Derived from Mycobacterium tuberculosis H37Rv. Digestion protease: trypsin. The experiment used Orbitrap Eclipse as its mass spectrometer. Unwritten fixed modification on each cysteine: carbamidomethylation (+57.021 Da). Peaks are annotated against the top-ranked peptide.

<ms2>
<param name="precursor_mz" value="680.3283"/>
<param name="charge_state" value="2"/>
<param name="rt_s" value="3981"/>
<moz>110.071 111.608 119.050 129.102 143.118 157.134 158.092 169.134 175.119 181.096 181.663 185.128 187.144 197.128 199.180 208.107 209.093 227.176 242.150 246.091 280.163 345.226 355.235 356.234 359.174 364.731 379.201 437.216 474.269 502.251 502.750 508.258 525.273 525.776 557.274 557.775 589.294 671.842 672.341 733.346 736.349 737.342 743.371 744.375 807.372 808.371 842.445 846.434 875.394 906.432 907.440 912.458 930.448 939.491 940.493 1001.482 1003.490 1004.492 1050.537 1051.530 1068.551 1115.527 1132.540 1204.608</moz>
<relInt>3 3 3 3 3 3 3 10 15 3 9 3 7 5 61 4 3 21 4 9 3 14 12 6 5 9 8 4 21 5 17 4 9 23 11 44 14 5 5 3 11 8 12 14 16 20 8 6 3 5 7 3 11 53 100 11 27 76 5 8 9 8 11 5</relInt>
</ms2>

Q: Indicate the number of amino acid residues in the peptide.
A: Length: 12 residues.

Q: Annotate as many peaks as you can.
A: 175.12 y1 | 379.20 y3 | 508.26 y4 | 736.35 y6 | 437.22 y7++ | 930.45 y8 | 1001.48 y9 | 557.78 y10++ | 246.09 b2 | 359.17 b3 | 158.09 y1-NH3 | 110.07 immonium H

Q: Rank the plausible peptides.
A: MNLAGHVEEFGR
Estimated confidence: very strong, 99%
Also possible: n/a
Probable second peptide in the scan: LIQPVAM[Oxidation]DEGLR/2 at m/z 679.36, with 227.18 b2 | 345.23 y3 | 355.24 b3 | 474.27 y4 | 589.29 y5 | 807.37 y7 | 906.43 y8 | 1003.49 y9